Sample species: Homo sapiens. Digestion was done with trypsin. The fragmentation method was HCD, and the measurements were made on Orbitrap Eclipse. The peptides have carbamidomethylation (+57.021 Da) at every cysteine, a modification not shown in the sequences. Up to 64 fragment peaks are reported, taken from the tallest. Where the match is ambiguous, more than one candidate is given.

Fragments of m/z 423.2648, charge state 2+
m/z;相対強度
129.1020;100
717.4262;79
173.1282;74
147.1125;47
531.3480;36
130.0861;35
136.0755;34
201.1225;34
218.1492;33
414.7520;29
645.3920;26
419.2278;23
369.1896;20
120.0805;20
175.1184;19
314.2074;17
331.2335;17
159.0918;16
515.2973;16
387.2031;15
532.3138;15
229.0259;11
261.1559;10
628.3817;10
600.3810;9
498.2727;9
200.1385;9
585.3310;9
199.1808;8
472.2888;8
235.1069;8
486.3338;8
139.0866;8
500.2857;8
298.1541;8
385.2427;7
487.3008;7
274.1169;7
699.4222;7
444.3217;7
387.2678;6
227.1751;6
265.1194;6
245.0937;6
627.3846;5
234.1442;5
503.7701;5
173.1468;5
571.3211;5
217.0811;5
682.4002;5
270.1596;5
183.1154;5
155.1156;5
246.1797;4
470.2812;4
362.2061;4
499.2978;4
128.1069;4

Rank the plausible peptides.
  KWSLIAK, 0.98

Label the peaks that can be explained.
{"y1-H2O+": 129.1020, "y1-NH3+": 130.0861, "y1+": 147.1125, "imm. W": 159.0918, "LI-CO internal": 199.1808, "y2-H2O+": 200.1385, "y2-NH3+": 201.1225, "y2+": 218.1492, "LI internal": 227.1751, "WS internal": 274.1169, "b2-NH3+": 298.1541, "y3-NH3+": 314.2074, "y3+": 331.2335, "WSL-H2O internal": 369.1896, "SLIA internal": 385.2427, "WSL internal": 387.2031, "parent-NH3++": 414.7520, "y4+": 444.3217, "a4+": 487.3008, "b4-NH3+": 498.2727, "WSLI internal": 500.2857, "b4+": 515.2973, "y5+": 531.3480, "b5+": 628.3817, "b6-NH3+": 682.4002, "b6+": 699.4222, "y6+": 717.4262}

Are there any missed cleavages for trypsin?
The number of missed sites is 1: after K1.

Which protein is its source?
Adenylate kinase isoenzyme 5 (AK5, Q9Y6K8), residues 179 to 185; it is shared, with other genes numbering 1.